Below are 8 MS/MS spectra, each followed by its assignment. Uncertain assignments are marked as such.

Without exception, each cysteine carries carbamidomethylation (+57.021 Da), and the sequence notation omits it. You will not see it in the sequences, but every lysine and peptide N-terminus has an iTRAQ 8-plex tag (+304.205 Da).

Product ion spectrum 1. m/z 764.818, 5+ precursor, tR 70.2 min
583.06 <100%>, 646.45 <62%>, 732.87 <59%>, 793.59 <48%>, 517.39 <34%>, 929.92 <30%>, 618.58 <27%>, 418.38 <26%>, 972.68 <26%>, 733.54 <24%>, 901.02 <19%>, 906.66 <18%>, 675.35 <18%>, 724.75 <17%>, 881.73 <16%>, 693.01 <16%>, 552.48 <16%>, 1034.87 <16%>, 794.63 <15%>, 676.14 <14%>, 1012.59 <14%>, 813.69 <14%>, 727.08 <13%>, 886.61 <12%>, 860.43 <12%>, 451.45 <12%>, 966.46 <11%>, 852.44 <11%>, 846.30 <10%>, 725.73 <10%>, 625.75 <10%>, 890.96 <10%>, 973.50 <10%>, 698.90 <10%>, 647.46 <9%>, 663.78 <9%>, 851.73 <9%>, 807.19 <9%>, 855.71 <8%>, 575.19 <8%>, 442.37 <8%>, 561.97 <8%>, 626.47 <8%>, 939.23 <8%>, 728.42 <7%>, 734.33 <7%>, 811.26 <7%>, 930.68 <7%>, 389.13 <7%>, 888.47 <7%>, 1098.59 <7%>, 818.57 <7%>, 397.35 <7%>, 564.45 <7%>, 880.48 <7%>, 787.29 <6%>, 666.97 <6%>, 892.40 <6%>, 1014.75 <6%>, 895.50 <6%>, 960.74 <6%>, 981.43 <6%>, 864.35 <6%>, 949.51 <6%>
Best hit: IVEFLQSFDEITAM[Oxidation]T[Dehydrated]GDGVNDAPALKK
Match confidence: less likely
Other candidates: IVEFLQSFDEITAM[Oxidation]TGD[Dehydrated]GVNDAPALKK [less likely]; IVEFLQSFDEIT[Dehydrated]AM[Oxidation]TGDGVNDAPALKK [less likely]; IVEFLQS[Dehydrated]FDEITAM[Oxidation]TGDGVNDAPALKK [less likely]
Too few site-determining ions to place the modification firmly.
Annotated peaks under the best match: 418.38 (b(1)), 442.37 (y(2)^2), 451.45 (y(1)), 517.39 (b(2)), 583.06 (y(5)^2), 618.58 (a(3) or y(6)^2), 646.45 (b(3)), 647.46 (b(3) isotope), 732.87 (y(16)^3 or y(8)^2), 793.59 (b(4)), 794.63 (b(4) isotope), 811.26 (y(10)^2), 906.66 (b(5)), 1014.75 (b(15)^2)

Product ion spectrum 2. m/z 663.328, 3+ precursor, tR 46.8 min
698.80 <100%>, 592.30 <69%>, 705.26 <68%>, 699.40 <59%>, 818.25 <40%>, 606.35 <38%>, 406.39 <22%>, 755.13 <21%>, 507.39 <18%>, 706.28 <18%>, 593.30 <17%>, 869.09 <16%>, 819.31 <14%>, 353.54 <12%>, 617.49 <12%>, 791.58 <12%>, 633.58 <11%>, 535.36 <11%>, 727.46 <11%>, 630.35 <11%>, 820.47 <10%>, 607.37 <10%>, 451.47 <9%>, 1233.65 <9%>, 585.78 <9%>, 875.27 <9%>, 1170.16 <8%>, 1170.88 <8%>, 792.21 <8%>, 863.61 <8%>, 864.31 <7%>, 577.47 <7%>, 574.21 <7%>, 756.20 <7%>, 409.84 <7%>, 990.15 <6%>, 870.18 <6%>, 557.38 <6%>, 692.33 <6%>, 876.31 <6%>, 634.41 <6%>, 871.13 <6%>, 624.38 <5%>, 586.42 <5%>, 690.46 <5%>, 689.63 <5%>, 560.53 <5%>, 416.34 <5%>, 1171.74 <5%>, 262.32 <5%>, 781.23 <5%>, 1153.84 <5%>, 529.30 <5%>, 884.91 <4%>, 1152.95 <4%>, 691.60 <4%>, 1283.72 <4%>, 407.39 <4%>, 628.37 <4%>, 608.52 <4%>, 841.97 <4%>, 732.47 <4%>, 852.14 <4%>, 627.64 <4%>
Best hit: W[Oxidation]VVIGDENYGEGSSR
Match confidence: highly likely
Annotated peaks: 262.32 (y(2)), 406.39 (y(4)), 407.39 (y(4) isotope), 507.39 (b(1)), 535.36 (y(5)), 557.38 (y(10)^2), 560.53 (b(7)^2), 574.21 (y(6)-H2O), 585.78 (y(11)^2), 592.30 (y(6)), 593.30 (y(6) isotope), 606.35 (b(2)), 607.37 (b(2) isotope), 617.49 (b(8)^2), 698.80 (b(9)^2), 705.26 (b(3)), 706.28 (b(3) isotope), 727.46 (b(10)^2), 755.13 (y(7)), 756.20 (y(7) isotope), 818.25 (b(4)), 819.31 (b(4) isotope), 1233.65 (b(8)), 1283.72 (y(12))

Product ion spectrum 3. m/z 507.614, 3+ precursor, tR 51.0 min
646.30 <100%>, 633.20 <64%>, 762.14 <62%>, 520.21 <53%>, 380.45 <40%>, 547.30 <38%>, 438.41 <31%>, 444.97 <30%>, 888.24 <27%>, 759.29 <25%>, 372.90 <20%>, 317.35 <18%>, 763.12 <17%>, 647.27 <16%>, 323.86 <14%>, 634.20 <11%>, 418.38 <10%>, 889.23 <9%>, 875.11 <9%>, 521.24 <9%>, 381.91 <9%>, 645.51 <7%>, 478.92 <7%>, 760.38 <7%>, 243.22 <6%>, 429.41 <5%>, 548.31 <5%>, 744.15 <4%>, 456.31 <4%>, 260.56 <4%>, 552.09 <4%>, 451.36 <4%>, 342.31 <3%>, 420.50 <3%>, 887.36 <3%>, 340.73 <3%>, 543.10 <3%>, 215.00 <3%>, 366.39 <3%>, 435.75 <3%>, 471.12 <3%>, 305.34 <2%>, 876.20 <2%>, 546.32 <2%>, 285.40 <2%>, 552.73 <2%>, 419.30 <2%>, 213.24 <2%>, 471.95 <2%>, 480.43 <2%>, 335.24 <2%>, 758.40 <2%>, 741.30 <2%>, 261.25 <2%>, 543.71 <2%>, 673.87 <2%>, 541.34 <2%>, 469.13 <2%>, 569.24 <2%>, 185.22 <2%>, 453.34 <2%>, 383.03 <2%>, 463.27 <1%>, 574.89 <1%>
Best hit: IEVIEIM[Oxidation]T[Dehydrated]DR
Match confidence: about even
Other candidates: IEVIEIM[Oxidation]TD[Dehydrated]R [less likely]
Too few site-determining ions to place the modification firmly.
Annotated peaks under the best match: 260.56 (y(4)^2), 317.35 (y(5)^2), 323.86 (b(3)^2), 372.90 (y(3)), 381.91 (y(6)^2), 418.38 (b(1)), 419.30 (b(1) isotope), 438.41 (y(7)^2), 444.97 (b(5)^2), 520.21 (y(4)), 521.24 (y(4) isotope), 547.30 (b(2)), 548.31 (b(2) isotope), 552.09 (y(9)^2), 633.20 (y(5)), 634.20 (y(5) isotope), 646.30 (b(3)), 647.27 (b(3) isotope), 759.29 (b(4)), 760.38 (b(4) isotope), 762.14 (y(6)), 763.12 (y(6) isotope), 875.11 (y(7)), 876.20 (y(7) isotope), 888.24 (b(5)), 889.23 (b(5) isotope)

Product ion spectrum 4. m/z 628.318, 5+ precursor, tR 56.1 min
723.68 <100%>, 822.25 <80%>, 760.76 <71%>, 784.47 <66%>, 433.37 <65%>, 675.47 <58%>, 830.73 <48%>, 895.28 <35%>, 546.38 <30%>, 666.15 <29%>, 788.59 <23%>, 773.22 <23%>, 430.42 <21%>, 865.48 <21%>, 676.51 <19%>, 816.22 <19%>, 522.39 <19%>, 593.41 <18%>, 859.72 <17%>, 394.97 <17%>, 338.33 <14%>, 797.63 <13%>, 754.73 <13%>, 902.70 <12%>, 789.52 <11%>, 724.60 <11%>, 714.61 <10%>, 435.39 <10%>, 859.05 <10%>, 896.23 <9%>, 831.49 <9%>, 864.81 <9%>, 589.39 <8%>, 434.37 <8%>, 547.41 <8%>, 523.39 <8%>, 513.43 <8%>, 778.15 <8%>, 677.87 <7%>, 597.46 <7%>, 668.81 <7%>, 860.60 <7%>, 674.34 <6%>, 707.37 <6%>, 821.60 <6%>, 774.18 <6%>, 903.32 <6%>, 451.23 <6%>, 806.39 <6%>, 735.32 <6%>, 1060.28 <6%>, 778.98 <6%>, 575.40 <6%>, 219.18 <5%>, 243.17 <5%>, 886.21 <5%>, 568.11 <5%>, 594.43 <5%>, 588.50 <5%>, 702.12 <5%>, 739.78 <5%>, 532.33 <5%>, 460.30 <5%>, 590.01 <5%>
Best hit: QIELACDSQEDVDSW[Dioxidation]KASFLR
Match confidence: highly likely
Annotated peaks: 338.33 (b(3)^2), 394.97 (b(4)^2), 430.42 (b(5)^2), 433.37 (b(1)), 434.37 (b(1) isotope), 435.39 (y(3)), 513.43 (y(6)^2), 522.39 (y(4)), 523.39 (y(4) isotope), 546.38 (b(2)), 547.41 (b(2) isotope), 575.40 (y(5)-H2O), 593.41 (y(5)), 594.43 (y(5) isotope), 666.15 (y(8)^2), 675.47 (b(3)), 676.51 (b(3) isotope), 723.68 (y(9)^2), 760.76 (y(16)^3), 773.22 (y(10)^2), 784.47 (y(17)^3), 788.59 (b(4)), 789.52 (b(4) isotope), 797.63 (b(11)^2), 830.73 (y(11)^2), 859.72 (b(5)), 860.60 (b(5) isotope), 864.81 (y(19)^3), 895.28 (y(12)^2), 902.70 (y(20)^3), 1060.28 (y(15)^2)

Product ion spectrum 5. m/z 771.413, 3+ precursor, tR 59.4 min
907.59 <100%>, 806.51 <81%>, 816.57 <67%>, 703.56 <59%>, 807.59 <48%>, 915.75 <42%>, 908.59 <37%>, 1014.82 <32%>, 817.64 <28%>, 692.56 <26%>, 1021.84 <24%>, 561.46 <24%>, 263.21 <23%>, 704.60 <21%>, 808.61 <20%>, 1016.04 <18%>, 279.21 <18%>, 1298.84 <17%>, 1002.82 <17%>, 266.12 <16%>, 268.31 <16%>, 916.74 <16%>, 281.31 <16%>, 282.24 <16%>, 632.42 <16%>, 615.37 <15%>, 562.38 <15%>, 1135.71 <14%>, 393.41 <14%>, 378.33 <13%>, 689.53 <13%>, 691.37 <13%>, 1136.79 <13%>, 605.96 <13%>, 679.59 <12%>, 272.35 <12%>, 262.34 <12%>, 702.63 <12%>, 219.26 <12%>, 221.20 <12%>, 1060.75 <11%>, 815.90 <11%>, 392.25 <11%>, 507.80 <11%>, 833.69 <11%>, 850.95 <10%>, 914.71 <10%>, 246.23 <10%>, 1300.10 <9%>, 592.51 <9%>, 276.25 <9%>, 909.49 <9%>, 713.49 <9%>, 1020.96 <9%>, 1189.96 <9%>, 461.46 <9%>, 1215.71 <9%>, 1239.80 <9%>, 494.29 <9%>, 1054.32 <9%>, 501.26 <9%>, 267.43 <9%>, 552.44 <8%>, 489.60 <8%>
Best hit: GAQAAIVVYDITNT[Dehydrated]DTFAR
Match confidence: about even
Other candidates: GAQAAIVVYDITNTD[Dehydrated]TFAR [less likely]
Too few site-determining ions to place the modification firmly.
Annotated peaks under the best match: 246.23 (y(2)), 393.41 (y(3)), 494.29 (y(4)), 561.46 (b(3)), 592.51 (y(5)-NH3), 632.42 (b(4)), 692.56 (y(6)), 703.56 (b(5) or b(11)^2), 806.51 (y(7)), 807.59 (y(7) isotope), 816.57 (b(6)), 817.64 (b(6) isotope), 907.59 (y(8)), 908.59 (y(8) isotope), 915.75 (b(7)), 916.74 (b(7) isotope), 1014.82 (b(8)), 1060.75 (b(18)-H2O^2), 1135.71 (y(10)), 1136.79 (y(10) isotope), 1298.84 (y(11))

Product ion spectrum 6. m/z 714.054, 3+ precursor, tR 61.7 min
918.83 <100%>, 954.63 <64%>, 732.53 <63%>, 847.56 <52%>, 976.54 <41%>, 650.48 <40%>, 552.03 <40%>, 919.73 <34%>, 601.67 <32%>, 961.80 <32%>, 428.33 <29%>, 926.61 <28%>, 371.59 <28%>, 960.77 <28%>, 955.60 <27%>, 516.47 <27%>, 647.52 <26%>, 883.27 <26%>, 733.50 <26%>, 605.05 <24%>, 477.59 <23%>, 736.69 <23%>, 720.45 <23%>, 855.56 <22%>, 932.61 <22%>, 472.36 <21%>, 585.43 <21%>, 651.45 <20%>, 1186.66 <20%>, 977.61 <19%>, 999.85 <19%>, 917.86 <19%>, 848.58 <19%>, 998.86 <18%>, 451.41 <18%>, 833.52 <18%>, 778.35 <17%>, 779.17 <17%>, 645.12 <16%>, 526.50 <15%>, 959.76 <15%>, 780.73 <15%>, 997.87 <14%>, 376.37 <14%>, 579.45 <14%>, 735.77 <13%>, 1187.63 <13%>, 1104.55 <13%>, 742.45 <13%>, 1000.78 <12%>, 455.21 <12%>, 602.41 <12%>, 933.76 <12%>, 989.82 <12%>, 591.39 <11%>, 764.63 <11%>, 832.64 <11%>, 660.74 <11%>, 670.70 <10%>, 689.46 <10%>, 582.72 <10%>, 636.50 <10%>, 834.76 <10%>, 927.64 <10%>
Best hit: ASQELVPIEDFITPVR plus a sodium ion in place of a proton (+21.982 Da), site not determined
Match confidence: highly likely
Annotated peaks: 376.37 (b(1)), 472.36 (y(4)), 585.43 (y(5)), 591.39 (b(3)), 647.52 (b(9)^2), 732.53 (y(6)), 733.50 (y(6) isotope), 742.45 (b(4)), 847.56 (y(7)), 848.58 (y(7) isotope), 855.56 (b(5)), 883.27 (y(15)^2), 926.61 (a(6)), 954.63 (b(6)), 955.60 (b(6) isotope), 976.54 (y(8)), 977.61 (y(8) isotope), 1186.66 (y(10)), 1187.63 (y(10) isotope)

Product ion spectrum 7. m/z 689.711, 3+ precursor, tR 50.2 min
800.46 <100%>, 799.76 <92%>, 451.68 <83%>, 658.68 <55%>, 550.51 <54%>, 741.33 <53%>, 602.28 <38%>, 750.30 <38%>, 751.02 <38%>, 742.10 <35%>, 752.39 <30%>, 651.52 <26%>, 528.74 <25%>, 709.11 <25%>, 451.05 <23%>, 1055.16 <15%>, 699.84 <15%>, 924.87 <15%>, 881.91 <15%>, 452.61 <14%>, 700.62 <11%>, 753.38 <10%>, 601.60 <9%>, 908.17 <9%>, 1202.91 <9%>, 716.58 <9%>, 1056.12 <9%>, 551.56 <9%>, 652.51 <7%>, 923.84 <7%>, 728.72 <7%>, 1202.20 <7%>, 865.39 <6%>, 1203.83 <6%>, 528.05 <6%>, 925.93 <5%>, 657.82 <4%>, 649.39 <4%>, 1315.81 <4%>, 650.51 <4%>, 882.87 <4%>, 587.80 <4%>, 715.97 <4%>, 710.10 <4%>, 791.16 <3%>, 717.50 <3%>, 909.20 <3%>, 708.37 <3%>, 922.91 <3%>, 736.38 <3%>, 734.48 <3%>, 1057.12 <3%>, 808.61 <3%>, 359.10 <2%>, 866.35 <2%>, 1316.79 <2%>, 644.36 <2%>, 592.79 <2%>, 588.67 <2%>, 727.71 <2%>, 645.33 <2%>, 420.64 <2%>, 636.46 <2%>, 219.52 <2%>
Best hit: DTN[Deamidated]GSQFFITTVK
Match confidence: highly likely
Annotated peaks: 451.05 (y(1)), 528.74 (b(7)^2), 550.51 (y(2)), 551.56 (y(2) isotope), 592.79 (b(8)-H2O^2), 602.28 (b(8)^2), 636.46 (b(3)), 644.36 (y(8)^2), 649.39 (b(9)-H2O^2), 651.52 (y(3)), 652.51 (y(3) isotope), 658.68 (b(9)^2), 699.84 (b(10)-H2O^2), 709.11 (b(10)^2), 716.58 (y(10)^2), 734.48 (y(4)-H2O), 750.30 (b(11)-H2O^2), 752.39 (y(4)), 753.38 (y(4) isotope), 799.76 (b(12)-H2O^2), 865.39 (y(5)), 866.35 (y(5) isotope), 1315.81 (b(9)), 1316.79 (b(9) isotope)

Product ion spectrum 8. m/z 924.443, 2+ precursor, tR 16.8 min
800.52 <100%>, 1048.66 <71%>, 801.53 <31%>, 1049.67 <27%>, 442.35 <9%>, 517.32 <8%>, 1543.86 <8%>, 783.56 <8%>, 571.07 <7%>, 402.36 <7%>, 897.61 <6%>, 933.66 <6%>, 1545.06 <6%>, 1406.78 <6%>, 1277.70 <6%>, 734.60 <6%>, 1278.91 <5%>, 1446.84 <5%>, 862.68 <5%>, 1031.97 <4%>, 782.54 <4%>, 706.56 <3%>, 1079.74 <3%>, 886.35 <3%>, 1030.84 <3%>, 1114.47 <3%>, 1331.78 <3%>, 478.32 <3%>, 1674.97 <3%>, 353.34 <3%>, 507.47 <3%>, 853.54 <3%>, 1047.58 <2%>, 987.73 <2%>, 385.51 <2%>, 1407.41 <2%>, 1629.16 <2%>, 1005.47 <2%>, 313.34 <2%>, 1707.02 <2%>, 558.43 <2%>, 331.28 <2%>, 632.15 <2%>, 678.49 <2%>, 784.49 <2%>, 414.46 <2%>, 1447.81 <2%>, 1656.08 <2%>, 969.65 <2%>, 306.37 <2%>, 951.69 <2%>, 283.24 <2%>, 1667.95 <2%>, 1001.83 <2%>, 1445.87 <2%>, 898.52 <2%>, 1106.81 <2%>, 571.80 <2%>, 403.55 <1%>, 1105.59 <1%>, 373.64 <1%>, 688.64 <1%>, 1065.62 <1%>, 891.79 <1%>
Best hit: HEYQAN[Deamidated]GPEDLNR
Match confidence: almost certain
Annotated peaks: 402.36 (y(3)), 403.55 (y(3) isotope), 442.35 (b(1)), 517.32 (y(4)), 706.56 (a(3)), 734.60 (b(3)), 782.54 (y(7)-H2O), 783.56 (y(7)-NH3), 784.49 (y(7)-NH3 isotope), 800.52 (y(7)), 801.53 (y(7) isotope), 862.68 (b(4)), 897.61 (y(8)-H2O), 933.66 (b(5)), 1048.66 (b(6)), 1049.67 (b(6) isotope), 1114.47 (y(10)), 1277.70 (y(11)), 1331.78 (b(9)), 1406.78 (y(12)), 1446.84 (b(10)), 1447.81 (b(10) isotope)

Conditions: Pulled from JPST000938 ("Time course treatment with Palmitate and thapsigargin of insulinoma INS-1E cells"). Taxon: Rattus rattus. Proteins were cut into peptides with trypsin. MS/MS on LTQ Orbitrap Velos, fragmentation by CID. Fragments were measured at unit resolution, so match them within 0.5 m/z.